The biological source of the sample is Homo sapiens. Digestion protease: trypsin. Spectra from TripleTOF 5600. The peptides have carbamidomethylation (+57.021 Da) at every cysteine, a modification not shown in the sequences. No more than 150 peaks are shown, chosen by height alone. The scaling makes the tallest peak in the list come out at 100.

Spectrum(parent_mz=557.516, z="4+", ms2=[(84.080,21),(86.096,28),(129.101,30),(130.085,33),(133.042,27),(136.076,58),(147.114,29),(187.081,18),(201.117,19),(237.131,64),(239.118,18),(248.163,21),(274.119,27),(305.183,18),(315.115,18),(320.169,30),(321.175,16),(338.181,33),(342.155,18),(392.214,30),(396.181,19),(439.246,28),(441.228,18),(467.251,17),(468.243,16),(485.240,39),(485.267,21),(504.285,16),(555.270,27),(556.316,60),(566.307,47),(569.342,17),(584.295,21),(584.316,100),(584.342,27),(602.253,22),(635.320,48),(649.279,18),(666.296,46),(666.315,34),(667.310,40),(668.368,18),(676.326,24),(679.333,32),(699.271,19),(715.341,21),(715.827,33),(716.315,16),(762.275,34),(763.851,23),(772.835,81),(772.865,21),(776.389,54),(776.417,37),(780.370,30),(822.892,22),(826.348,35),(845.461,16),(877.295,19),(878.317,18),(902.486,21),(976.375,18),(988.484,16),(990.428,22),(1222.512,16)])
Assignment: VHTFVVDCSNREDIYSSAK [confident]
Modified residues: only the fixed ones | Theoretical neutral mass: 2226.0375 Da | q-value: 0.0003 | Order not fixed by the main ion series: V1-H2, F4-V5, D7-C8, S9-D13, S17-A18
Labelled peaks:
584.316: b5
772.835: y13^2+
237.131: b2
136.076: imm Y
635.320: y11^2+
566.307: b5-H2O
338.181: b3
130.085: y1-NH3
129.101: y1-H2O
392.214: y4
320.169: b3-H2O
147.114: y1
86.096: imm L/I
133.042: imm C(cam)
555.270: y5
84.080: imm K-NH3
305.183: y3
668.368: y6